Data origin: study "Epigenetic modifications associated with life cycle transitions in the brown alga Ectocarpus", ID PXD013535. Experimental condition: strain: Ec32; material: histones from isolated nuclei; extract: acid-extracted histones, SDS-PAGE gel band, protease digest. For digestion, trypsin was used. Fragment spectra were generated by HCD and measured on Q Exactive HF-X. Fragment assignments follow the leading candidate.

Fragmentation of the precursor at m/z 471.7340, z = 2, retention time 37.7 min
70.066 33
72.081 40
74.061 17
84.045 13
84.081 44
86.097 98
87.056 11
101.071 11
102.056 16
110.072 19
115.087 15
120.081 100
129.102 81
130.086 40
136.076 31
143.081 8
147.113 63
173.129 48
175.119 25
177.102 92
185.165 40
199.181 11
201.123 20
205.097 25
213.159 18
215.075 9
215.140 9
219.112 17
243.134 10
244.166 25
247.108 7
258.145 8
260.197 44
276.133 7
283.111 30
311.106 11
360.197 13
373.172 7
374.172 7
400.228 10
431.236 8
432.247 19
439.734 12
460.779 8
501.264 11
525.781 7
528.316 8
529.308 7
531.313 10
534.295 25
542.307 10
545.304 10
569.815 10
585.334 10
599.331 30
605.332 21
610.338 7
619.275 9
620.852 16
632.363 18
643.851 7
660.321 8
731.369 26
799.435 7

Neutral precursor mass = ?
941.453 Da = 2 × (m/z − 1.00728).

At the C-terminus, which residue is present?
That is lysine (K).

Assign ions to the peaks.
147.11 [y1 +K], 260.20 [y2 +I], 432.25 [y4 +GD], 531.31 [y5 +V], 632.36 [y6 +T], 311.11 [b2 +M[+15.9949]Y], 129.10 [y1-H2O], 130.09 [y1-NH3], 247.11 [b2-CH4SO], 619.28 [b6-CH4SO], 283.11 [a2], 439.73 [p-CH4SO++], 258.15 [int(TVG)], 373.17 [int(TVGD)], 72.08 [imm. V], 74.06 [imm. T], 84.08 [imm. K-NH3], 86.10 [imm. L/I], 136.08 [imm. Y]

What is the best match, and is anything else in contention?
M[+15.9949]YTVGDIK, probability 99%

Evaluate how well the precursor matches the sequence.
+0.7 ppm, based on a calculated m/z of 471.7337.

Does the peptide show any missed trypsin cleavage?
No site was missed.